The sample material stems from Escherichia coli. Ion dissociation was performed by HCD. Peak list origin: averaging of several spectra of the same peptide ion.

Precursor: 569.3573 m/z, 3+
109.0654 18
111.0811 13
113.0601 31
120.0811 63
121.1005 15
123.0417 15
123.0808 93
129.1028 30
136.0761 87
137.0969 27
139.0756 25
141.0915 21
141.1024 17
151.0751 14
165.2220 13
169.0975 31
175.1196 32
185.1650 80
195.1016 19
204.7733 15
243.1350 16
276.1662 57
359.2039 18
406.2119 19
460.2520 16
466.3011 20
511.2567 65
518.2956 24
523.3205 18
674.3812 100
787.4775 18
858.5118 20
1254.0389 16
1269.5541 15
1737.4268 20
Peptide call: VIPALLAGLALGVIETR - good
Mods: none | Chemical formula: C79H140N20O21 | Monoisotopic mass: 1705.0502 Da | Share of listed intensity explained: 34% | From protein: PTS system trehalose-specific EIIBC component (treB, P36672) | Residues the ladder does not order: V1-L9, G12-V13, I14-E15
Peaks accounted for: 175.1196 y1, 276.1662 y2, 518.2956 y4, 674.3812 y6, 787.4775 y7, 858.5118 y8, 185.1650 a2, 466.3011 int PALLA, 523.3205 int PALLAG